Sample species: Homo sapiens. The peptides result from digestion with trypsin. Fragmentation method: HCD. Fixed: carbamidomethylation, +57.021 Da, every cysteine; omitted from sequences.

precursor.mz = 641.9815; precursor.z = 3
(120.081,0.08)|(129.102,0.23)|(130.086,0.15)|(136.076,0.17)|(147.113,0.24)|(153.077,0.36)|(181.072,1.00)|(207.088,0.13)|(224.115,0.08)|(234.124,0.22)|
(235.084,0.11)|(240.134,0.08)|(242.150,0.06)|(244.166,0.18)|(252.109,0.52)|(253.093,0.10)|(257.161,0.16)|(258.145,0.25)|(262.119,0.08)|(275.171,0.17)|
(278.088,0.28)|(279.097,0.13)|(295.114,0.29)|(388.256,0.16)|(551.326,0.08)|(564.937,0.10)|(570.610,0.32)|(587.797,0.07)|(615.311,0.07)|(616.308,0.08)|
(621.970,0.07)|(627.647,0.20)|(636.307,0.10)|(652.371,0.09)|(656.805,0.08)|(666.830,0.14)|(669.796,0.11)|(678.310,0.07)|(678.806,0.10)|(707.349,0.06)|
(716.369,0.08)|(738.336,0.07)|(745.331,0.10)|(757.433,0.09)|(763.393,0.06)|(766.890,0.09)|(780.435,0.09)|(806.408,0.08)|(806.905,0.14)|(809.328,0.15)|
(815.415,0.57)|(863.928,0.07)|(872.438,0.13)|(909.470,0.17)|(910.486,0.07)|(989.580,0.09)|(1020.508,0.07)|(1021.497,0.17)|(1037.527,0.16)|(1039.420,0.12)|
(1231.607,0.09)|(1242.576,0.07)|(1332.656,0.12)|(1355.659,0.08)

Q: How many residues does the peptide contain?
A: The peptide is 16 residues long.

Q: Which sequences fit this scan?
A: [+43.0058]-HNPTVTGHQEQTYLQK
Certainty: 99%
Other candidates: -

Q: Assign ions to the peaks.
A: 129.10 y_1-H2O+, 130.09 y_1-NH3+, 136.08 imm Y, 147.11 y_1+, 153.08 a_1+, 181.07 b_1+, 242.15 internal-LQ, 257.16 y_2-H2O+, 258.15 y_2-NH3+, 275.17 y_2+, 278.09 b_2-NH3+, 295.11 b_2+, 388.26 y_3+, 587.80 y_9++, 616.31 y_10++, 636.31 precursor-NH3+++, 652.37 y_5+, 666.83 y_11++, 678.31 b_12-H2O++, 678.81 b_12-NH3++, 716.37 y_12++, 763.39 y_6-NH3+, 766.89 y_13++, 806.41 y_14-H2O++, 806.91 y_14-NH3++, 815.42 y_14++, 863.93 y_15-NH3++, 872.44 y_15++, 909.47 y_7+, 1020.51 y_8-NH3+, 1037.53 y_8+, 1231.61 y_10+, 1332.66 y_11+